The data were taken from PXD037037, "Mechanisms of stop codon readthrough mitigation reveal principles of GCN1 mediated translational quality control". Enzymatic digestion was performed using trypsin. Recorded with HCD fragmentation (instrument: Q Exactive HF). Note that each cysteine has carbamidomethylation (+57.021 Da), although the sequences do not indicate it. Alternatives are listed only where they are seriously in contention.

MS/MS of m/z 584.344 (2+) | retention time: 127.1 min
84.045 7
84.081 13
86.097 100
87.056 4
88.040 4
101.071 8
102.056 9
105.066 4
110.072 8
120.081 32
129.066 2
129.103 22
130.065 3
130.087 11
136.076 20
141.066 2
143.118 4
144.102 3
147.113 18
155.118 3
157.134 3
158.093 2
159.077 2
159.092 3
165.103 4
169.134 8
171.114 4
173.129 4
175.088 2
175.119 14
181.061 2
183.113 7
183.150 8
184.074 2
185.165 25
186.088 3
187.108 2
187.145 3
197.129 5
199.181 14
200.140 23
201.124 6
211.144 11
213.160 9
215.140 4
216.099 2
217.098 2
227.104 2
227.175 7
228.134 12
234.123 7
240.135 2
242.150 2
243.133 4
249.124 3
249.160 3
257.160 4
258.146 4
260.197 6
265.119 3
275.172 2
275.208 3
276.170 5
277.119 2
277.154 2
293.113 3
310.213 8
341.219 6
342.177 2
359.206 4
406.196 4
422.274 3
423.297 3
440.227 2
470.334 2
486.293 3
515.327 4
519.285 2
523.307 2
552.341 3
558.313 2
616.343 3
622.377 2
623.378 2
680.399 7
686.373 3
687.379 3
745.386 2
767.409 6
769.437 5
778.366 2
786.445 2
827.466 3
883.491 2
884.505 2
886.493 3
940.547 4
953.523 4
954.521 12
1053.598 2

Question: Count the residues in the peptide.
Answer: Residue count: 9.

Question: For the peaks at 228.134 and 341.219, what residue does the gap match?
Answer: The step is 113.085; leucine or isoleucine (L/I) has residue mass 113.084 and matches it.

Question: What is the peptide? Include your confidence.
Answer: NLIEYIFKK
Match probability: 0.95

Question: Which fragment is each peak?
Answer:
* 84.045 = E-H2O immonium
* 84.081 = K-NH3 immonium
* 86.097 = L/I immonium
* 87.056 = a1
* 102.056 = E immonium
* 120.081 = F immonium
* 129.103 = y1-H2O
* 130.087 = y1-NH3
* 136.076 = Y immonium
* 147.113 = y1
* 200.140 = a2
* 228.134 = b2
* 275.208 = y2
* 341.219 = b3
* 406.196 = int(IEY)
* 422.274 = y3
* 519.285 = int(LIEY)
* 827.466 = y6
* 940.547 = y7

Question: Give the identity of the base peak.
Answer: At m/z 86.097 the ion is L/I immonium, which denotes the immonium ion of leucine or isoleucine.

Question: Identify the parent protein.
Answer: Large ribosomal subunit protein eL19 (rpl-19, O02639, Caenorhabditis elegans), residues 137 to 145.

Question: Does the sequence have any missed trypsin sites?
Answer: Total missed: 1 (after K8).

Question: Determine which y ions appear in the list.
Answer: y1, y2, y3, y6 and y7.